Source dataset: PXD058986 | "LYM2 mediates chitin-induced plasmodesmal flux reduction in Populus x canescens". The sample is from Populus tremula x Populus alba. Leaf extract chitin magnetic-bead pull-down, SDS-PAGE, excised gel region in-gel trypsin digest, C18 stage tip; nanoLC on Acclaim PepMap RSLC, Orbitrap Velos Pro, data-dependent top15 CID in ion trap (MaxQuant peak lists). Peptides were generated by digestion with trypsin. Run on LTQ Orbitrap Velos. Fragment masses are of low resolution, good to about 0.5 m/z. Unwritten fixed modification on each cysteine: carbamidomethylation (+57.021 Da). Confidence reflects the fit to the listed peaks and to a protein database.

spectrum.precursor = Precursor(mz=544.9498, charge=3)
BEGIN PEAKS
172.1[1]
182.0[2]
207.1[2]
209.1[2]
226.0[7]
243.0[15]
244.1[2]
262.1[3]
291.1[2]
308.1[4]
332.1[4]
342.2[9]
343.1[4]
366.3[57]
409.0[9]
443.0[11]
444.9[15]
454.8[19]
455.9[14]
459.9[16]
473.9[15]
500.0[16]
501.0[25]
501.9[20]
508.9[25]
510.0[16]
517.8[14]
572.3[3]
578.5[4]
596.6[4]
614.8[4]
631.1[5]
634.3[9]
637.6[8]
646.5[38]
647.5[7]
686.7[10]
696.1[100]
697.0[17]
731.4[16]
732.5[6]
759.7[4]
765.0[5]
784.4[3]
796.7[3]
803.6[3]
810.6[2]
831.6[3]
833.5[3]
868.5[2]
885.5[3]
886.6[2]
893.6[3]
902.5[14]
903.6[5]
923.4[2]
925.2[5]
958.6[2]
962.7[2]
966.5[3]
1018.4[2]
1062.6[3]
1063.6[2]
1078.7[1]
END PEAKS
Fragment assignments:
226.0 → b2-17
243.0 → b2
262.1 → y2
342.2 → b3
366.3 → y7(2+)
443.0 → b4 or b8-18(2+)
500.0 → b9(2+)
634.3 → y6
646.5 → y12(2+)
686.7 → b13(2+) or y13-18(2+)
696.1 → y13(2+)
731.4 → y7
732.5 → y7 iso1
831.6 → b7
902.5 → b8
903.6 → b8 iso1
1062.6 → y10
1063.6 → y10 iso1
Proposed peptide: NQVTKPYAPSADVSR
Assignment confidence: 0.99
Other contenders: none
Chemical formula: C70H113N21O24
Monoisotopic mass: 1631.8267 Da
Precursor error: +0.5 ppm
Explained intensity: 51%
Cleavages seen: 7 of 14
Precursor neutral mass: 1631.828 Da
Stretches of unproven order: N1-Q2, T4-K5, P6-Y7, S10-V13, S14-R15